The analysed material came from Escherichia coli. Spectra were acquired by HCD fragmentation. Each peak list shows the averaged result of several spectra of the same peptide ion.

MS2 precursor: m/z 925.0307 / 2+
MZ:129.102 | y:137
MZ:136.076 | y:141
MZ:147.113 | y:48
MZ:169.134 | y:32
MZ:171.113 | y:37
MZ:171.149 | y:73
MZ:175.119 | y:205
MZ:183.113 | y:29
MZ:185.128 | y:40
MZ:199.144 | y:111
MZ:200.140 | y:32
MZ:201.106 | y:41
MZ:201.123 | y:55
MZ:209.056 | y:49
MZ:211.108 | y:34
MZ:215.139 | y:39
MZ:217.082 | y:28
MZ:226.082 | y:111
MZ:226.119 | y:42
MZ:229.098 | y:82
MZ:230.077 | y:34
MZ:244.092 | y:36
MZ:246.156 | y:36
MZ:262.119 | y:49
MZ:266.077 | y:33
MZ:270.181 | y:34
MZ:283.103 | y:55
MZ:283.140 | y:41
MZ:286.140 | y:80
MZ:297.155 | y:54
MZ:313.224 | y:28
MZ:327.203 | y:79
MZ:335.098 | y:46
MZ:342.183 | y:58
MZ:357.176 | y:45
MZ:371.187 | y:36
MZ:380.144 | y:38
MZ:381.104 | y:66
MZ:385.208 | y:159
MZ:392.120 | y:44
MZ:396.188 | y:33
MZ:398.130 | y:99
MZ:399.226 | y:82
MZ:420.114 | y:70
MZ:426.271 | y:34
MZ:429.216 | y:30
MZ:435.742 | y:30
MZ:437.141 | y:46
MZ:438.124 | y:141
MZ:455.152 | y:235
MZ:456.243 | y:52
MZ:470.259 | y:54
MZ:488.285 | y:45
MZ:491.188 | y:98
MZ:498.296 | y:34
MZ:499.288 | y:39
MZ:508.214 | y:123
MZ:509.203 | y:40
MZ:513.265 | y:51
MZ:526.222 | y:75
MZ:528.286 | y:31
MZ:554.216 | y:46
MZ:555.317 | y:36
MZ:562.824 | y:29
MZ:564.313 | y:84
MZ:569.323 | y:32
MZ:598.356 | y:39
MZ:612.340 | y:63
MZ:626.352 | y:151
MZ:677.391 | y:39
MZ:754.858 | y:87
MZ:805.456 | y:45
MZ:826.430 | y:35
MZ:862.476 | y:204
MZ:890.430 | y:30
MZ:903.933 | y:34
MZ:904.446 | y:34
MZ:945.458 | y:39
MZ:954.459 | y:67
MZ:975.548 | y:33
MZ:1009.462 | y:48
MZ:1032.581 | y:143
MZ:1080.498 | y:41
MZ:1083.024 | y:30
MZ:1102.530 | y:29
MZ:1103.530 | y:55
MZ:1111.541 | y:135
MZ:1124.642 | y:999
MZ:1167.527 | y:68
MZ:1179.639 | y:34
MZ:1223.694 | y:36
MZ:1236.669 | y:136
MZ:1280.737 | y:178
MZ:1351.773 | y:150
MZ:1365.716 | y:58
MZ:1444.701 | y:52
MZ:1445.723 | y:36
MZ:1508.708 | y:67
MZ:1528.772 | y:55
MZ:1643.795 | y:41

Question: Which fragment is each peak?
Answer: y1+ +R = 175.119; y4+ +AE(+14.02)V = 488.285; y10+ = 1124.642; y10++ = 562.824; y12+ +GV = 1280.737; y13+ +A = 1351.773; b2+ +VV = 199.144; b3+ +A = 270.181; b4+ +D = 385.208; b5+ +I = 498.296; b6+ +A = 569.323; b7+ +G = 626.352; a2+ = 171.149; a7+ = 598.356; VAD internal = 286.140; PAQ internal = 297.155; DIAG internal = 357.176; ADIA internal = 371.187; VADI internal = 399.226

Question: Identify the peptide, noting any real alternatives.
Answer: VVADIAGVPAQINIAE(+14.02)VR
Confidence in the match: 0.99

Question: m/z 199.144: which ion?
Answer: At m/z 199.144 the ion is b2+, which denotes the first 2 residues (VV), charge 1+.

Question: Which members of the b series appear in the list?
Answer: b2, b3, b4, b5, b6 and b7.